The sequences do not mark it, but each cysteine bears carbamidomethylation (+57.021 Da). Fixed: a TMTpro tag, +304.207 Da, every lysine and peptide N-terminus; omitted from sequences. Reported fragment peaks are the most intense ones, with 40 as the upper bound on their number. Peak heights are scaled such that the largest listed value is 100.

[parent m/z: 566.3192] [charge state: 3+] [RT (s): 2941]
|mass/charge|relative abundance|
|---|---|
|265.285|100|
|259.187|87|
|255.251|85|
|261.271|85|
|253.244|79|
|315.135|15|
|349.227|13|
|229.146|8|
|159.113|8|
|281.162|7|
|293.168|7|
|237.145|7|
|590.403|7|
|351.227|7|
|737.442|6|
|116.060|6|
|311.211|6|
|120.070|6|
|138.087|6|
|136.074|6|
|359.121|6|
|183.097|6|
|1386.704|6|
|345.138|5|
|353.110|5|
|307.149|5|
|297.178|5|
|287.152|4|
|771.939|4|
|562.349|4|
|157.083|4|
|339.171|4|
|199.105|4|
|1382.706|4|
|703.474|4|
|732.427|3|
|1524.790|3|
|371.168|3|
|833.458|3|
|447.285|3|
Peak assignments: 447.285 is b2 +AA, 590.403 is y2-NH3, 703.474 is y3-NH3
Candidate sequences:
1. AANEDGDIKR: 60%
Measured neutral mass: 1695.936 Da

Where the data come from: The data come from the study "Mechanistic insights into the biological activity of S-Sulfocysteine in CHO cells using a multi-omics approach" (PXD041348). Sample: Cricetulus griseus. Sample conditions: run type: fraction series; strain: CHO-K1 GS; material: cells; extract: tryptic peptides, high pH reversed-phase fraction; fraction: fraction 1. The digestion used trypsin. MS instrument: timsTOF Pro.